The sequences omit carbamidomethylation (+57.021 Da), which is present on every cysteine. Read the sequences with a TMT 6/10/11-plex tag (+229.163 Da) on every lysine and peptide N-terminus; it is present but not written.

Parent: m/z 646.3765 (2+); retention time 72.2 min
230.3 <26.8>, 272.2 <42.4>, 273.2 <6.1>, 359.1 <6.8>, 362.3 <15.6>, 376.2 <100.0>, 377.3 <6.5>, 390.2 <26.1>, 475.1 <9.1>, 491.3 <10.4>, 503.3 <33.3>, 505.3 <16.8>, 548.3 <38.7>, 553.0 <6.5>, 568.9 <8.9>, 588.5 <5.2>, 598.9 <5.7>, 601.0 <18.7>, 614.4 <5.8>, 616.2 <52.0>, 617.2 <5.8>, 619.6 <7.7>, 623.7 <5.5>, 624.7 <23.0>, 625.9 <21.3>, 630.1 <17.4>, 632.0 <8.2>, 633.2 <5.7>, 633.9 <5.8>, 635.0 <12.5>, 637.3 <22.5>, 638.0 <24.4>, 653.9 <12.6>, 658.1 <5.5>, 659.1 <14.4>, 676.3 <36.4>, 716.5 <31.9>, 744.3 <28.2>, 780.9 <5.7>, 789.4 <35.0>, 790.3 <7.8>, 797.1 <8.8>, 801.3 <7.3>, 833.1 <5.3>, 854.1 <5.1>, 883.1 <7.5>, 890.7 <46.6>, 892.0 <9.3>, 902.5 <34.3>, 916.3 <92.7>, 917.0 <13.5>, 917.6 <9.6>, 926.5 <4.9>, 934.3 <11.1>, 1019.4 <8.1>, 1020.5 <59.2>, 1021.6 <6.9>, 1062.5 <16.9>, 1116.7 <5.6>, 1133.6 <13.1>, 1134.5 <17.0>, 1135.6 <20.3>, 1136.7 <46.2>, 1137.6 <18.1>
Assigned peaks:
359.1 → y1-NH3
362.3 → a1
376.2 → y1
377.3 → y1 13C
390.2 → b1
475.1 → a2
491.3 → y2
503.3 → b2
548.3 → y3
616.2 → b3
617.2 → b3 13C
637.3 → precursor-H2O++
676.3 → y4
744.3 → b4
789.4 → y5
790.3 → y5 13C
801.3 → b5
902.5 → y6
916.3 → b6
What it could be: {"CLLQGDK": "99%"}
Elemental formula: C50[13C]8H100N12[15N]2O16S | Mass error: +1.0 ppm | Cleavages seen: 6 of 6 | Taxon: Paratrimastix pyriformis | Measured neutral mass: 1290.738 Da | Residues whose order the peaks leave open: none

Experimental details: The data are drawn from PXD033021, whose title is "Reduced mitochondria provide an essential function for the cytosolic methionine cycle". Sample from Paratrimastix pyriformis. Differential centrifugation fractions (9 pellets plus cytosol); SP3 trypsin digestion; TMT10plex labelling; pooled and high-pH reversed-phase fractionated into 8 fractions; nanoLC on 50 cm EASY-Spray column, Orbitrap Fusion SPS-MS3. The sample: material: cells; tmt channels: differential centrifugation subcellular fractions (LOPIT). Digestion: trypsin. MS2 spectra: CID, acquired on Orbitrap Fusion. Fragment m/z values are accurate only to about 0.5.